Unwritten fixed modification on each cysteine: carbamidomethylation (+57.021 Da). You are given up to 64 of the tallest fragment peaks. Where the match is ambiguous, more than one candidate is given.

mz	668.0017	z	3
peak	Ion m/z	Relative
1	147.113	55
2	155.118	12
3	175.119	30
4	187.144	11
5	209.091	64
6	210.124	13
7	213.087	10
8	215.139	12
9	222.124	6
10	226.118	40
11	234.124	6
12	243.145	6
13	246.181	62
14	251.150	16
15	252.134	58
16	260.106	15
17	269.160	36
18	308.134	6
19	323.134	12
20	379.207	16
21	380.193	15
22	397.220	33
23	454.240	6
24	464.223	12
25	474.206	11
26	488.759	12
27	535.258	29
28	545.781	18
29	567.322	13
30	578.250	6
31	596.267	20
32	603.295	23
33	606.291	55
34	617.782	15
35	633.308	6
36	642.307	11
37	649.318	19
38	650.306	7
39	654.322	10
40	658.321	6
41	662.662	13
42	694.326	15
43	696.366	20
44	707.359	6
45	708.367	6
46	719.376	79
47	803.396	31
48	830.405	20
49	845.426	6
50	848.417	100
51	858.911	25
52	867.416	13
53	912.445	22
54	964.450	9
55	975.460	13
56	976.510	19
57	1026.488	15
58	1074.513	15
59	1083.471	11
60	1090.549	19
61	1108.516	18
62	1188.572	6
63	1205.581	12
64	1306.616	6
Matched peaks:
y1 +K: 147.113
y2 +V: 246.181
y4 +CE: 535.258
y5 +A: 606.291
y6 +L: 719.376
y7 +E: 848.417
y8 +K: 976.510
y8^2: 488.759
y9 +N: 1090.549
y9^2: 545.781
y10 +D: 1205.581
y10^2: 603.295
y11 +T: 1306.616
y14^2 +GLE: 803.396
y15^2 +Q: 867.416
b2 +(+26)-NK: 269.160
b3 +Q: 397.220
b4 +G: 454.240
b5 +L: 567.322
b6 +E: 696.366
b8 +TD: 912.445
b9 +N: 1026.488
b11^2 +KE: 642.307
y7-H2O: 830.405
y15-NH3^2: 858.911
b2-H2O: 251.150
b2-NH3: 252.134
b3-H2O: 379.207
b3-NH3: 380.193
b11-H2O^2: 633.308
int NK: 243.145
Sequence: (+26)-NKQGLETDNKELACEVK - 90%
PTMs: an acetaldehyde adduct on the N-terminus
Explained intensity: 65%
Backbone bonds with an ion: 14 of 16
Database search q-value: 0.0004
Source protein: Myosin-10 (Myh10, Q61879)
Residues: 1225-1241
Taxon: Mus musculus
Order not fixed by the main ion series: N1-K2, C14-E15

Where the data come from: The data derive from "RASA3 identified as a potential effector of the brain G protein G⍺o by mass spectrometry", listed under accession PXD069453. Derived from Mus musculus. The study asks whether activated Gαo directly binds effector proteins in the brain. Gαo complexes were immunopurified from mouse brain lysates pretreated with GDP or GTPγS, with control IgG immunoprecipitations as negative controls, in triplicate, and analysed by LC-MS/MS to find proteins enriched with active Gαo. Experimental condition: material: whole brain lysate immunoprecipitate; treatment: anti-Gαo IP, GDP; dose: 100 µM nucleotide; extract: gel plug in-gel tryptic digest. Protein cleavage by trypsin. Fragment spectra were generated by HCD and measured on Q Exactive Plus.